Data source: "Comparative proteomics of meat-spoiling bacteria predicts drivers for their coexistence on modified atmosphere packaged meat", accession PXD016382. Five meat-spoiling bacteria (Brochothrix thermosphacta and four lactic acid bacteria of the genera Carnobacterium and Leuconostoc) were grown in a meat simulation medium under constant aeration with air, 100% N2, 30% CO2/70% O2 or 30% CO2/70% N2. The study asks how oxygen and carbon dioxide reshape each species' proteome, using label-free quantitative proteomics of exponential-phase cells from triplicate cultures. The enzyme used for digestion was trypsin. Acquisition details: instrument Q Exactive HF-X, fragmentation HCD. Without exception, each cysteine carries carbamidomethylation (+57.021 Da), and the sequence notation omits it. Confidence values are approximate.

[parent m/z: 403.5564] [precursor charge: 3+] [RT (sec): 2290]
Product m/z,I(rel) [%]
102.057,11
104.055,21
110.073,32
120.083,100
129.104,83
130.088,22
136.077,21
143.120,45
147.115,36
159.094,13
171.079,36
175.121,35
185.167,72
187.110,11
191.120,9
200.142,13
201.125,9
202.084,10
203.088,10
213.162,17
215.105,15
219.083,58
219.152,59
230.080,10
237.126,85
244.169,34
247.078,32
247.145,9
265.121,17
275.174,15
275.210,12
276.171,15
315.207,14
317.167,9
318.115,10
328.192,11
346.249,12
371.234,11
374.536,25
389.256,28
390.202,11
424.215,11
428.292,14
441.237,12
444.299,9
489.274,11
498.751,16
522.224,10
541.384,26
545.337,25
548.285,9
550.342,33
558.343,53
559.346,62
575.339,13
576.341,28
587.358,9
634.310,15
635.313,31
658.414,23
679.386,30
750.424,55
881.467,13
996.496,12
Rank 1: IVMDEAKGFAK
Reliability: 80%
Other candidates: IVDMEAKGFAK (confidence 15%)
Peak labels under the best match:
- 147.115: y1
- 550.342: y5
- 750.424: y7
- 996.496: y9
- 498.751: y9 2+
- 548.285: y10 2+
- 213.162: b2
- 129.104: y1-H2O
- 130.088: y1-NH3
- 200.142: y2-H2O
- 201.125: y2-NH3
- 185.167: a2
- 102.057: imm(E)
- 104.055: imm(M)
- 120.083: imm(F)